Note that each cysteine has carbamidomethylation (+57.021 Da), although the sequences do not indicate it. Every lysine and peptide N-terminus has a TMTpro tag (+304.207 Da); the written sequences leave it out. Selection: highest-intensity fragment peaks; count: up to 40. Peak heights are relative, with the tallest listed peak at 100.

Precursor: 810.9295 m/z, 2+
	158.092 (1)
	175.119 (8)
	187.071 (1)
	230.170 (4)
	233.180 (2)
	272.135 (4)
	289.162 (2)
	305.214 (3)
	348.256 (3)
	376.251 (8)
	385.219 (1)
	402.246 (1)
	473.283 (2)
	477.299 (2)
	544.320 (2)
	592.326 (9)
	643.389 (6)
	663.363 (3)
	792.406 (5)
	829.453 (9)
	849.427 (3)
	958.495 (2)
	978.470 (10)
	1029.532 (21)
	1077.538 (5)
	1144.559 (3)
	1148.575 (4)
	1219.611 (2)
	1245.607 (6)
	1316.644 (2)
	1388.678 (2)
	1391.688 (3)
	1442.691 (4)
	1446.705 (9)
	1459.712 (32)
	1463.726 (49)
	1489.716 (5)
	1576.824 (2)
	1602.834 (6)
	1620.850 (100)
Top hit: ATDAEGEVAALNR, very strong, 99%
Mods: only the fixed ones
Calculated monoisotopic mass: 1619.8440 Da
Precursor error: +0.3 ppm
Matched intensity: 65%
Bonds covered: 12 of 12
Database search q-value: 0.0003
Protein match: Tropomyosin alpha-1 chain isoform X1 (LOC103049418, A0A9F2R1H3)
Protein's organism: Python bivittatus
Order not shown by the fragments: none
Peak annotations:
- 175.119: y1
- 289.162: y2
- 402.246: y3
- 473.283: y4
- 544.320: y5
- 643.389: y6
- 829.453: y8
- 958.495: y9
- 1029.532: y10
- 1144.559: y11
- 1245.607: y12
- 376.251: b1
- 477.299: b2
- 592.326: b3
- 663.363: b4
- 792.406: b5
- 849.427: b6
- 978.470: b7
- 1077.538: b8
- 1148.575: b9
- 1219.611: b10
- 158.092: y1-NH3
- 272.135: y2-NH3
- 385.219: y3-NH3
- 348.256: a1
- 1620.850: p
- 305.214: intact tag

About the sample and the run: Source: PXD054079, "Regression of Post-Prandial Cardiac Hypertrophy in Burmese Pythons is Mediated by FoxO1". The sample originates from Python bivittatus. Digest: trypsin. MS instrument: Q Exactive HF-X. Note that fragments of known charge are reported as if singly charged.